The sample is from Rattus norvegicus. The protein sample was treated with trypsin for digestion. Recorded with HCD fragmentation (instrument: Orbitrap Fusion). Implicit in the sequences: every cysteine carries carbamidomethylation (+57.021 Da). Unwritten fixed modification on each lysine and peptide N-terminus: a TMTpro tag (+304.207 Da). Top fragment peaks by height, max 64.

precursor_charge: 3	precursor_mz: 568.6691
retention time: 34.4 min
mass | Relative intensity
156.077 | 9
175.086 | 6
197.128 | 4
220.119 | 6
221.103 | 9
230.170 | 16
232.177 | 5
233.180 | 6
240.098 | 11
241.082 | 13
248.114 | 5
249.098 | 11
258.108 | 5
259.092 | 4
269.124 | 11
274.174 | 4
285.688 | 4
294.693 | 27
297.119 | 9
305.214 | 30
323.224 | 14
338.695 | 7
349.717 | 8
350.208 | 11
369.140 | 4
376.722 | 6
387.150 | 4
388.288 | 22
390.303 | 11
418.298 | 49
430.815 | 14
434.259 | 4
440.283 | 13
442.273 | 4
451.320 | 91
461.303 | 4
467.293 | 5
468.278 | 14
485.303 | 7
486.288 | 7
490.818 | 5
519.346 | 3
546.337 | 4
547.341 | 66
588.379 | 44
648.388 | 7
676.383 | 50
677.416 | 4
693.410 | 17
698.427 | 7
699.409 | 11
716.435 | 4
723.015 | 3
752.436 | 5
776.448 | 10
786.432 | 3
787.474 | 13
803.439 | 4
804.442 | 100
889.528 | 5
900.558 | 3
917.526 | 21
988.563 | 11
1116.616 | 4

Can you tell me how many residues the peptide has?
Residue count: 9.

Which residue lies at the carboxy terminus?
K = lysine.

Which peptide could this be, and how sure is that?
LEEQIAQHK
Confidence: firm, 99%

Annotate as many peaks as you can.
451.320 is y(1) +K; 588.379 is y(2) +H; 294.693 is y(2)++; 716.435 is y(3) +Q; 787.474 is y(4) +A; 900.558 is y(5) +I; 418.298 is b(1) +L; 547.341 is b(2) +E; 676.383 is b(3) +E; 804.442 is b(4) +Q; 917.526 is b(5) +I; 988.563 is b(6) +A; 1116.616 is b(7) +Q; 698.427 is y(3)-H2O; 699.409 is y(3)-NH3; 350.208 is y(3)-NH3++; 442.273 is y(5)-NH3++; 786.432 is b(4)-H2O; 390.303 is a(1); 519.346 is a(2); 648.388 is a(3); 776.448 is a(4); 889.528 is a(5); 240.098 is internal EQ-H2O; 241.082 is internal EE-H2O; 258.108 is internal EQ; 259.092 is internal EE; 369.140 is internal EEQ-H2O; 387.150 is internal EEQ; 305.214 is tag ion

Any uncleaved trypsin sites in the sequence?
None.

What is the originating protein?
Dystonin (Dst, A0A8I5ZQD4), residues 5630 to 5638 (shared; other genes: 1).